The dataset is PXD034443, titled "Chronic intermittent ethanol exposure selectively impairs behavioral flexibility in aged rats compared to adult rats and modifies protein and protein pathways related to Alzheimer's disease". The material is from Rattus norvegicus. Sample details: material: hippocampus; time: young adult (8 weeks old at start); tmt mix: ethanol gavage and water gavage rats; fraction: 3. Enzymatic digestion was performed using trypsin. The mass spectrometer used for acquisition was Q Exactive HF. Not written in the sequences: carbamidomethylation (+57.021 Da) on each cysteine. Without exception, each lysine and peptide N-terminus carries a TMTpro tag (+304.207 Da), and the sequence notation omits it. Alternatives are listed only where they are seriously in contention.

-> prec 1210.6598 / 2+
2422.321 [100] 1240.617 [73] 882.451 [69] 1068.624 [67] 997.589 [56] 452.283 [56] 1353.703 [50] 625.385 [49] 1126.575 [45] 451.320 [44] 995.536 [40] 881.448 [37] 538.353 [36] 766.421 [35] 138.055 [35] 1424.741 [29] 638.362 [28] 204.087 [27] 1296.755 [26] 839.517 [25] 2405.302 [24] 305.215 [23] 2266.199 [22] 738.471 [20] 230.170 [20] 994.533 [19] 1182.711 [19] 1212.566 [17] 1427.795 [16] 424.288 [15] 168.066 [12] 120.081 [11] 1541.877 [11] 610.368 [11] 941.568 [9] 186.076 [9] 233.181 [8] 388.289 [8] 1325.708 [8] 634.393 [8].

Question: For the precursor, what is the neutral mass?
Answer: Evaluating 2 × (m/z − 1.00728) gives 2419.305 Da.

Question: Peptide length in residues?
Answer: Residue count: 16.

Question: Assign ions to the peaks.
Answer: y1+ 451.320, y2+ 538.353, y3+ 625.385, y4+ 738.471, y5+ 839.517, y7+ 997.589, y8+ 1068.624, b1+ 452.283, b2+ 638.362, b3+ 766.421, b4+ 881.448, b5+ 994.533, a1+ 424.288, a2+ 610.368, imm(F) 120.081, intact tag 305.215

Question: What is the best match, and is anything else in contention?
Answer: FWQDLMNIAGTTLSSK
ID confidence: 0.99
Alternatives: none found

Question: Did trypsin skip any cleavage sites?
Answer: Missed sites: 0.